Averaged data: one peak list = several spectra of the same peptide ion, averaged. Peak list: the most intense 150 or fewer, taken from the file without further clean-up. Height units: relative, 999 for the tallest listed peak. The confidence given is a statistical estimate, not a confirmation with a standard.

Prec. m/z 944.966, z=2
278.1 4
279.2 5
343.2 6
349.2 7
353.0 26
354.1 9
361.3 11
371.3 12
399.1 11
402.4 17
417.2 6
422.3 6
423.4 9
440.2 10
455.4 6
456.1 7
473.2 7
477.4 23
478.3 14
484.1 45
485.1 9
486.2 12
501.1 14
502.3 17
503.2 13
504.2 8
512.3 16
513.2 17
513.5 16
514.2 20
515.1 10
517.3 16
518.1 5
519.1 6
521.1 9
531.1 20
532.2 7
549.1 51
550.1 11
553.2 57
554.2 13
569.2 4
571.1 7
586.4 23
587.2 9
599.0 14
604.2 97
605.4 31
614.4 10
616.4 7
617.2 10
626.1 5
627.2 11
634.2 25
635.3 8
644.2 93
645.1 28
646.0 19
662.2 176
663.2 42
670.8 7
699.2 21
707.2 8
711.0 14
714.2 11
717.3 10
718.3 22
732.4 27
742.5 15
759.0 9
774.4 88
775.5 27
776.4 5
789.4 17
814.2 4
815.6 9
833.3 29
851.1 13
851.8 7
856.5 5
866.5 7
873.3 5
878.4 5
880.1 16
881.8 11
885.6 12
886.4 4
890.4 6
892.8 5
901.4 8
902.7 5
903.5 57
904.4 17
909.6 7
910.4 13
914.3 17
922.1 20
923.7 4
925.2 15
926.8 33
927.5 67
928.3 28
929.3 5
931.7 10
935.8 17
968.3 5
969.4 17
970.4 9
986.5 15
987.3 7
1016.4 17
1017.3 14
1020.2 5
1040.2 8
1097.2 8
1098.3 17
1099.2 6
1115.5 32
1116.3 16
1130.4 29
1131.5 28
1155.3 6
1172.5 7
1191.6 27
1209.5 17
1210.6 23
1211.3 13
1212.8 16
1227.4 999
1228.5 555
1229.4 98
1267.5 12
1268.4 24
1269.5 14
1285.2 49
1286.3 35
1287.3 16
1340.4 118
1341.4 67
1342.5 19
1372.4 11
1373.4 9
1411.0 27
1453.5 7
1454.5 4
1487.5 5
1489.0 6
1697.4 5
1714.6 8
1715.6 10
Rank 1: GMC(cam)SLIPNLEGISDNIR
ID confidence: 99%
PTMs: carbamidomethylation on C3; Matched intensity: 60%; Bond coverage: 6 of 16; Protein: Polyphosphate kinase (ppk, P0A7B1); Location: 565-581; Order not shown by the fragments: G1-L5, N8-L9, G11-I12, S13-R17
Fragment ions: 1227.4 (y11), 1228.5 (y11 13C), 662.2 (b6), 1340.4 (y12), 604.2 (y5), 644.2 (b6-H2O), 774.4 (y7), 1341.4 (y12 13C), 903.5 (y8), 549.1 (b5), 663.2 (b6 13C), 1115.5 (b10), 1130.4 (y10), 645.1 (b6-H2O 13C), 775.5 (y7 13C), 634.2 (a6), 1268.4 (b12-NH3), 1210.6 (y11-NH3), 718.3 (y13-H2O^2), 699.2 (y6-H2O), 531.1 (b5-H2O), 904.4 (y8 13C), 1116.3 (b10 13C), 1269.5 (b12-NH3 13C), 550.1 (b5 13C), 532.2 (b5-H2O 13C)

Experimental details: Organism of origin: Escherichia coli. Precursors were fragmented using CID. MS2 resolution: low (0.5 m/z tolerance).